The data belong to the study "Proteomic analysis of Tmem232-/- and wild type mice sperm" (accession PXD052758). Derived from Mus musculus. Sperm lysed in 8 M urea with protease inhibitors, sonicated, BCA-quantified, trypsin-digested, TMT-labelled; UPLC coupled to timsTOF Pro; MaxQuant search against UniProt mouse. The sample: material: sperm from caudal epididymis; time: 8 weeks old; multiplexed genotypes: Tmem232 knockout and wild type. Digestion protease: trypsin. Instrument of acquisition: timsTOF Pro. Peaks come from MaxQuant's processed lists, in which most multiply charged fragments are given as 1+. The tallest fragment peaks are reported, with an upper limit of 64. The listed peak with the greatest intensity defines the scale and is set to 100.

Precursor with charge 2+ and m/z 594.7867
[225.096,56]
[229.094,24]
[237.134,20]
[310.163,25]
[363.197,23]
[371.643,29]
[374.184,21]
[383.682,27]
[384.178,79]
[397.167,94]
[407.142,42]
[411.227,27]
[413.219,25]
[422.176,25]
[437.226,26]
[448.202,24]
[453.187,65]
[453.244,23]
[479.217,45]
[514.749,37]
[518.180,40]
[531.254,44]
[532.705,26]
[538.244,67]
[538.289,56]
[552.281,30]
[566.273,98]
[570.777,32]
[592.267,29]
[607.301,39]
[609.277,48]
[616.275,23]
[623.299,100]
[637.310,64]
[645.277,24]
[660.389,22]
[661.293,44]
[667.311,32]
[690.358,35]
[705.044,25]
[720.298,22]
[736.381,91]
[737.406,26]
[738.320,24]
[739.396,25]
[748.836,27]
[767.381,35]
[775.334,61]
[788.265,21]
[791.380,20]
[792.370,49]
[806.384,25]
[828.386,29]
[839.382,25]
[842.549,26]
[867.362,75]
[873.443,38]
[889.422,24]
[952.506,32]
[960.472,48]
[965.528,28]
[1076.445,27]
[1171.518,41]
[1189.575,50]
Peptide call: no confident match
Measured neutral mass: 1187.559 Da